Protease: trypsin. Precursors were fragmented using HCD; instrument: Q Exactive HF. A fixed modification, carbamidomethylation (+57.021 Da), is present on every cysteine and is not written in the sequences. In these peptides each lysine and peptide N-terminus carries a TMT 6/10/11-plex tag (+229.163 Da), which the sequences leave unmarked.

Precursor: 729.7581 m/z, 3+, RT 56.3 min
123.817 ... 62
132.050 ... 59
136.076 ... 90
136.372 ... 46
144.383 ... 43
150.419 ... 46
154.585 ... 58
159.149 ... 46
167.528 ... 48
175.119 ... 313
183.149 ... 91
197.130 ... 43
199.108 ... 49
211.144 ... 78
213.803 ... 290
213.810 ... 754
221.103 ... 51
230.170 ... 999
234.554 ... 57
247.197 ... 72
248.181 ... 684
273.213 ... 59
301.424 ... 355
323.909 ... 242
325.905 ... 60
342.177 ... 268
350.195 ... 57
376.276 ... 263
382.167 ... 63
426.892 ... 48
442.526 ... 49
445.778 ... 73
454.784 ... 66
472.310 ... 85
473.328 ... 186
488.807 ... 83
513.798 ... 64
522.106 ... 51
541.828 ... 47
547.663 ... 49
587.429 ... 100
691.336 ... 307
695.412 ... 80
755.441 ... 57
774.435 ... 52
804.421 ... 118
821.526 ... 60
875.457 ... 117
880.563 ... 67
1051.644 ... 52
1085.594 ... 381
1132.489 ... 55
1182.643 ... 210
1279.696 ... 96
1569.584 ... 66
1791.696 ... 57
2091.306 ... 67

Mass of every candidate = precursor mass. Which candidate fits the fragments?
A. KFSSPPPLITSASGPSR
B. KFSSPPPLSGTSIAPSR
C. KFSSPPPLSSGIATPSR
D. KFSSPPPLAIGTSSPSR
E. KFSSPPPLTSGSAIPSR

KFSSPPPLAIGTSSPSR, option D. Count the b and y ions that match: 8 for A, 8 for B, 8 for C, 10 for D and 8 for E.

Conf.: 99%
Peak annotations: 175.119 (y1), 230.170 (intact tag), 342.177 (y3-NH3), 445.778 (b4-H2O(2+)), 454.784 (b4(2+)), 587.429 (b1), 691.336 (y7), 804.421 (y8), 821.526 (b3), 875.457 (y9), 1085.594 (y11), 1182.643 (y12), 1279.696 (y13)